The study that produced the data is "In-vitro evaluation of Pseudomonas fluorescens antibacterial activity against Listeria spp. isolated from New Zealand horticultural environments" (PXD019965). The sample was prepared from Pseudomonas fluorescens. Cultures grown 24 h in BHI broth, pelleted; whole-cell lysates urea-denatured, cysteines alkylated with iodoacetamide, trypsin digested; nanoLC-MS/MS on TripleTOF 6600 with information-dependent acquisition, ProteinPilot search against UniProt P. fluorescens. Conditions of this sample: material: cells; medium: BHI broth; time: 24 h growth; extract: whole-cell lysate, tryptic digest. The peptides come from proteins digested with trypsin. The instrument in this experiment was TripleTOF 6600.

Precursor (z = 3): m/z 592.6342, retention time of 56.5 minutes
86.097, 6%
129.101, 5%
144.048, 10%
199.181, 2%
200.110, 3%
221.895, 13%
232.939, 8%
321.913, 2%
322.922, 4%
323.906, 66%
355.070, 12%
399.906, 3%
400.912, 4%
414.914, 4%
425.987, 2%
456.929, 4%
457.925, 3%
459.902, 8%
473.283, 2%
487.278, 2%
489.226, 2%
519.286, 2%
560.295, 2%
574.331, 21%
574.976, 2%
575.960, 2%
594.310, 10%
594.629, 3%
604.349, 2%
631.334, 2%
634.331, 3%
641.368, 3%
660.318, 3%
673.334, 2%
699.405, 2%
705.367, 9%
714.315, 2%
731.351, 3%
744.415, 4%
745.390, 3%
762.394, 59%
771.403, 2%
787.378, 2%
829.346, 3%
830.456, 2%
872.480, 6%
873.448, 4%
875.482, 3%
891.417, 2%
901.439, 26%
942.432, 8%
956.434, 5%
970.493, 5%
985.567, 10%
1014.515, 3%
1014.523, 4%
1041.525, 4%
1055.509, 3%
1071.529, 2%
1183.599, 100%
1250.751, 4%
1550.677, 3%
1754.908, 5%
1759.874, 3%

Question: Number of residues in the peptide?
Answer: It has 17 residues.

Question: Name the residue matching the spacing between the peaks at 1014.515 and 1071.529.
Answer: With a residue mass of 57.021, glycine (G) matches the gap of 57.014.

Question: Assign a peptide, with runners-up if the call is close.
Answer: {"C[Carbamidomethyl]KVVGEGGNLGMTQLGR": "99%"}

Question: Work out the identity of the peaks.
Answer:
- 86.097: Imm-L/I
- 473.283: y4
- 574.331: y5
- 673.334: b6
- 705.367: y6
- 762.394: y7
- 787.378: b8
- 875.482: y8
- 1014.515: b10
- 1071.529: b11